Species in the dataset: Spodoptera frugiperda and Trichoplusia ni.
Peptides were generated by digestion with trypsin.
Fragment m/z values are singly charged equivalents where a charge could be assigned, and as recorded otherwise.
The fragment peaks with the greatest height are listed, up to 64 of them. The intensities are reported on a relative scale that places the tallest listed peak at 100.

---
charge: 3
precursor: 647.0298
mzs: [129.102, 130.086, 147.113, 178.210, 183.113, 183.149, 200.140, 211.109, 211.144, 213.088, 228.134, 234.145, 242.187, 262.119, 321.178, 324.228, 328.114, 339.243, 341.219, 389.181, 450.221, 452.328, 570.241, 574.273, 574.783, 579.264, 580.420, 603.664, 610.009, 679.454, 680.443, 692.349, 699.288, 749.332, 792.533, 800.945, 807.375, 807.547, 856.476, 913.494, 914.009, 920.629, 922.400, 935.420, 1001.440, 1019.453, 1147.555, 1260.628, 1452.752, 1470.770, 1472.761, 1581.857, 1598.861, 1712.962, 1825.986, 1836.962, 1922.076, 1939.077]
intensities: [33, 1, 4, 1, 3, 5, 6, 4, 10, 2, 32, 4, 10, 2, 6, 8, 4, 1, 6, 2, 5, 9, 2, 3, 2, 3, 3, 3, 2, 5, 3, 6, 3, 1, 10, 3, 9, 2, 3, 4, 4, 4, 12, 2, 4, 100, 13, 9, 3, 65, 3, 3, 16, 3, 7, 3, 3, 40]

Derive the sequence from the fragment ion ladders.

Precursor neutral mass is 1938.068 Da (m/z 647.0298, charge state 3+).

With water plus a proton (19.018) as the starting point, the y ladder from the C-terminus reads:
y1 147.113: +128.095 = K
y2 234.145: +87.032 = S
y3 321.178: +87.033 = S
y4 450.221: +129.043 = E
y5 579.264: +129.043 = E
y6 692.349: +113.085 = L/I
y7 807.375: +115.026 = D
y8 922.400: +115.025 = D
y9 1019.453: +97.053 = P
y10 1147.555: +128.102 = K
y11 1260.628: +113.073 = L/I
y13 1470.770: +210.142 = possibly L/I + P (order not shown)
y14 1598.861: +128.091 = K
y16 1825.986: +227.125 = possibly A + R, or L/I + N, or Q + V (order not shown)
Gap between the last y ion and the whole peptide (MH+): 113.09 = L/I

b ions in order from the N-terminus, measured from a proton (1.007):
b2 228.134: +227.127 = possibly A + R, or L/I + N, or Q + V (order not shown)
b3 341.219: +113.085 = L/I
b 679.454: +338.235 = a gap, not read here
b 792.533: +113.079 = L/I
b 920.629: +128.096 = K

Between the cleavages of b 228.134 and y 1825.986, by the precursor mass: 114.04 = N

Reading, N- to C-terminus: LNLK(210.142 Da)LKPDDLEESSK (unresolved stretches are given as masses). I and L are not distinguished.

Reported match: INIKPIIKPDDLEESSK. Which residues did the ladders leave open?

210.142 = PI (calculated 210.137)
Peptide mass: 1938.067 Da (calculated).

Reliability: confident
Peak identities:
1019.453  y9+
1470.770  y13+
1939.077  p+
129.102  y1-H2O+
228.134  b2+
1598.861  y14+
1147.555  y10+
922.400  y8+
211.144  int PI
242.187  int IK
792.533  b7+
1260.628  y11+
807.375  y7+
324.228  int PII
1825.986  y16+
200.140  a2+
341.219  b3+
321.178  y3+
692.349  y6+
679.454  b6+
183.149  int PI-CO
450.221  y4+
1001.440  y9-H2O+
147.113  y1+
328.114  int PDD
920.629  b8+
913.494  y16++
211.109  b2-NH3+
234.145  y2+
579.264  y5+
800.945  b14-H2O++
574.273  y10++
699.288  int PDDLEE
1581.857  y14-NH3+
856.476  y15++
1452.752  y13-H2O+
213.088  int PD
570.241  int PDDLE
130.086  y1-NH3+